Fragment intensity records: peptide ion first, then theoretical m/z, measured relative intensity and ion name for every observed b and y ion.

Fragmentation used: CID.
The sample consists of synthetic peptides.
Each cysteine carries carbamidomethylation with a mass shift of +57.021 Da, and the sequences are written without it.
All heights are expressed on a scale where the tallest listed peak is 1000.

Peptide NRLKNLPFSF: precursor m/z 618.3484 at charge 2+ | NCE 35
253.118; 57 (y2)
271.151; 78 (b2)
370.232; 8 (b6++)
384.235; 58 (b3)
400.187; 23 (y3)
418.759; 49 (b7++)
426.734; 5 (y7++)
492.293; 316 (b8++)
497.239; 617 (y4)
512.330; 246 (b4)
535.809; 316 (b9++)
561.327; 14 (y9++)
610.324; 253 (y5)
626.373; 97 (b5)
724.366; 26 (y6)
739.457; 1000 (b6)
836.510; 44 (b7)
852.461; 39 (y7)
965.545; 55 (y8)
983.578; 65 (b8)
1070.611; 9 (b9)
1121.647; 1 (y9)

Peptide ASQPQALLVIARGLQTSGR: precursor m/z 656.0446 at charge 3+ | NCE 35
232.140; 1 (y2)
287.135; 10 (b3)
319.172; 1 (y3)
331.185; 1 (y6++)
384.188; 1 (b4)
420.220; 3 (y4)
437.746; 5 (y8++)
473.265; 9 (y9++)
512.246; 2 (b5)
529.807; 18 (y10++)
548.279; 8 (y5)
579.341; 14 (y11++)
583.283; 5 (b6)
624.875; 7 (b12++)
635.883; 48 (y12++)
692.425; 21 (y13++)
696.367; 6 (b7)
709.928; 3 (b14++)
718.384; 7 (y7)
727.944; 20 (y14++)
773.957; 2 (b15++)
791.973; 18 (y15++)
809.452; 4 (b8)
840.499; 1000 (y16++)
867.997; 2 (b17++)
896.507; 14 (b18++)
904.529; 47 (y17++)
908.520; 3 (b9)
945.522; 1 (y9)
948.045; 1 (y18++)
1021.604; 1 (b10)
1092.641; 1 (b11)
1157.675; 1 (y11)
1647.954; 1 (b16)

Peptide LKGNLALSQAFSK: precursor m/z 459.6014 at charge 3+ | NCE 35
147.113; 44 (y1)
191.110; 5 (y3++)
207.129; 1 (b4++)
226.629; 6 (y4++)
234.145; 167 (y2)
242.186; 86 (b2)
263.671; 38 (b5++)
290.658; 352 (y5++)
299.190; 561 (b6++)
299.208; 561 (b3)
334.174; 349 (y6++)
355.732; 546 (b7++)
381.213; 312 (y3)
390.716; 774 (y7++)
399.248; 157 (b8++)
413.251; 54 (b4)
426.235; 99 (y8++)
452.250; 389 (y4)
482.777; 14 (y9++)
498.795; 176 (b10++)
526.335; 202 (b5)
568.309; 43 (y11++)
580.309; 374 (y5)
597.372; 633 (b6)
615.846; 217 (b12++)
632.356; 36 (y12++)
667.341; 1000 (y6)
710.456; 227 (b7)
780.425; 775 (y7)
797.488; 23 (b8)
851.462; 23 (y8)
996.584; 1 (b10)

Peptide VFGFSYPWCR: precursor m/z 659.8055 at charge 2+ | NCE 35
247.144; 44 (b2)
304.166; 36 (b3)
335.150; 25 (y2)
391.176; 11 (y5++)
451.234; 46 (b4)
508.226; 31 (y7++)
521.229; 45 (y3)
538.266; 67 (b5)
610.271; 134 (y9++)
618.282; 1000 (y4)
701.329; 283 (b6)
781.345; 216 (y5)
798.382; 35 (b7)
868.377; 182 (y6)
984.461; 28 (b8)
1015.445; 44 (y7)
1072.467; 158 (y8)
1144.492; 15 (b9)
1219.535; 4 (y9)

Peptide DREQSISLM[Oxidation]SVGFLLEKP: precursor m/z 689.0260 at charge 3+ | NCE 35
201.093; 2 (b3++)
244.166; 15 (y2)
265.122; 1 (b4++)
272.135; 1 (b2)
300.192; 2 (y5++)
308.638; 1 (b5++)
365.180; 3 (b6++)
373.208; 7 (y3)
401.178; 3 (b3)
402.237; 2 (y7++)
408.696; 2 (b7++)
465.238; 4 (b8++)
486.292; 15 (y4)
495.287; 2 (y9++)
529.237; 6 (b4)
538.756; 10 (b9++)
568.805; 5 (y10++)
582.272; 13 (b10++)
599.376; 16 (y5)
616.269; 8 (b5)
625.347; 9 (y11++)
631.806; 76 (b11++)
660.317; 36 (b12++)
668.863; 13 (y12++)
725.405; 5 (y13++)
729.353; 21 (b6)
733.851; 16 (b13++)
746.445; 9 (y6)
768.921; 5 (y14++)
790.393; 33 (b14++)
803.466; 37 (y7)
816.385; 9 (b7)
832.950; 6 (y15++)
846.935; 50 (b15++)
897.471; 8 (y16++)
902.535; 72 (y8)
911.456; 266 (b16++)
929.469; 7 (b8)
975.504; 1000 (b17++)
975.522; 1000 (y17++)
989.567; 6 (y9)
1076.504; 3 (b9)
1136.602; 3 (y10)
1163.536; 1 (b10)
1249.686; 1 (y11)
1262.604; 9 (b11)
1319.626; 1 (b12)
1336.718; 1 (y12)
1449.802; 1 (y13)
1466.694; 2 (b13)
1579.778; 1 (b14)
1692.863; 1 (b15)
1821.905; 1 (b16)

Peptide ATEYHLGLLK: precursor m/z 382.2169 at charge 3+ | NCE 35
147.113; 11 (y1)
173.092; 106 (b2)
187.144; 3 (y3++)
260.197; 8 (y2)
272.197; 20 (y5++)
301.632; 7 (b5++)
302.135; 5 (b3)
340.726; 29 (y6++)
373.281; 19 (y3)
386.685; 1 (b7++)
422.258; 157 (y7++)
430.302; 46 (y4)
465.198; 2 (b4)
486.779; 1000 (y8++)
499.769; 19 (b9++)
537.303; 298 (y9++)
602.257; 4 (b5)
680.445; 11 (y6)
715.341; 1 (b6)
772.362; 1 (b7)
843.509; 5 (y7)
885.446; 2 (b8)
972.551; 1 (y8)

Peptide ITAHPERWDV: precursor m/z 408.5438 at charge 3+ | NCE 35
118.086; 3 (y1)
212.121; 4 (b4++)
215.139; 39 (b2)
233.113; 7 (y2)
260.648; 2 (b5++)
286.176; 1 (b3)
288.150; 1 (y4++)
325.169; 3 (b6++)
352.672; 2 (y5++)
401.198; 134 (y6++)
403.219; 2 (b7++)
419.193; 1 (y3)
423.235; 24 (b4)
469.728; 50 (y7++)
496.259; 2 (b8++)
505.246; 287 (y8++)
520.288; 1 (b5)
553.773; 11 (b9++)
555.770; 1000 (y9++)
575.294; 2 (y4)
649.330; 1 (b6)
704.336; 1 (y5)
801.389; 51 (y6)
938.448; 1 (y7)

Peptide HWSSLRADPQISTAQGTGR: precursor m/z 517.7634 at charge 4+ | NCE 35
167.098; 2 (y3++)
175.119; 55 (y1)
206.092; 3 (b3++)
232.140; 58 (y2)
256.470; 31 (b6+++)
259.638; 76 (y5++)
280.149; 7 (b7+++)
295.156; 81 (y6++)
306.150; 5 (b5++)
318.491; 13 (b8+++)
324.146; 26 (b2)
333.188; 133 (y3)
345.680; 101 (y7++)
384.201; 23 (b6++)
389.196; 178 (y8++)
390.210; 933 (y4)
393.528; 95 (b10+++)
411.178; 32 (b3)
431.223; 742 (b11+++)
460.234; 703 (b12+++)
477.233; 224 (b8++)
498.210; 182 (b4)
518.268; 1 (y5)
524.281; 30 (y15+++)
525.759; 11 (b9++)
553.292; 35 (y16+++)
558.294; 102 (y11++)
560.281; 327 (b15+++)
579.289; 324 (b16+++)
582.303; 50 (y17+++)
589.305; 1000 (y6)
589.789; 1000 (b10++)
611.294; 36 (b5)
612.971; 234 (b17+++)
631.978; 71 (b18+++)
644.329; 50 (y18+++)
646.331; 836 (b11++)
651.326; 32 (y13++)
689.847; 487 (b12++)
690.353; 487 (y7)
729.376; 20 (y14++)
740.371; 253 (b13++)
767.395; 11 (b6)
775.889; 166 (b14++)
777.385; 218 (y8)
829.434; 10 (y16++)
838.432; 3 (b7)
868.429; 3 (b16++)
890.469; 26 (y9)
947.464; 7 (b18++)
953.459; 9 (b8)
1178.570; 2 (b10)

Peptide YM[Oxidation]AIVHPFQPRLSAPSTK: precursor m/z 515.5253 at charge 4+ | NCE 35
147.113; 5 (y1)
168.100; 1 (y3++)
248.160; 10 (y2)
252.145; 6 (y5++)
287.171; 5 (y8+++)
311.106; 53 (b2)
319.522; 18 (y9+++)
335.193; 7 (y3)
352.203; 29 (y7++)
362.208; 8 (y10+++)
366.181; 58 (b6++)
382.143; 16 (b3)
411.231; 18 (y11+++)
430.253; 36 (y8++)
432.245; 29 (y4)
443.582; 434 (y12+++)
478.780; 51 (y9++)
488.241; 83 (b8++)
489.269; 115 (y13+++)
495.227; 105 (b4)
503.282; 183 (y5)
522.291; 54 (y14+++)
542.809; 52 (y10++)
543.285; 36 (b14+++)
559.986; 99 (y15+++)
575.636; 21 (b15+++)
583.665; 1000 (y16+++)
590.314; 35 (y6)
594.296; 74 (b5)
600.797; 41 (b10++)
616.343; 116 (y11++)
632.677; 400 (y17+++)
638.329; 32 (b17+++)
664.870; 446 (y12++)
703.398; 51 (y7)
731.354; 83 (b6)
733.399; 69 (y13++)
735.390; 9 (b12++)
778.906; 3 (b13++)
782.933; 28 (y14++)
814.424; 26 (b14++)
828.407; 7 (b7)
839.475; 14 (y15++)
859.500; 1 (y8)
874.994; 9 (y16++)
906.467; 17 (b16++)
956.552; 6 (y9)
956.991; 6 (b17++)
1200.587; 1 (b10)
1231.679; 6 (y11)

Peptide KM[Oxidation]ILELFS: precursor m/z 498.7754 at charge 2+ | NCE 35
251.657; 2 (b4++)
495.245; 1 (y4)
502.306; 169 (b4)
608.329; 68 (y5)
631.348; 582 (b5)
721.413; 25 (y6)
744.432; 1000 (b6)
868.448; 5 (y7)
891.501; 487 (b7)

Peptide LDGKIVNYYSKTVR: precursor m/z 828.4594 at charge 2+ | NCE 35
274.187; 6 (y2)
286.140; 5 (b3)
375.235; 30 (y3)
414.235; 46 (b4)
452.250; 6 (b8++)
503.330; 30 (y4)
527.319; 131 (b5)
565.304; 16 (y9++)
577.298; 1 (b10++)
590.362; 96 (y5)
621.846; 48 (y10++)
626.387; 126 (b6)
641.346; 4 (b11++)
685.893; 47 (y11++)
714.404; 1000 (y12++)
740.430; 37 (b7)
741.404; 8 (b13++)
753.425; 164 (y6)
771.917; 69 (y13++)
903.493; 37 (b8)
916.489; 151 (y7)
1030.532; 440 (y8)
1066.557; 31 (b9)
1129.600; 568 (y9)
1153.589; 19 (b10)
1242.684; 257 (y10)
1281.684; 34 (b11)
1370.779; 2 (y11)
1382.731; 5 (b12)
1427.801; 6 (y12)
1481.800; 38 (b13)
1542.828; 1 (y13)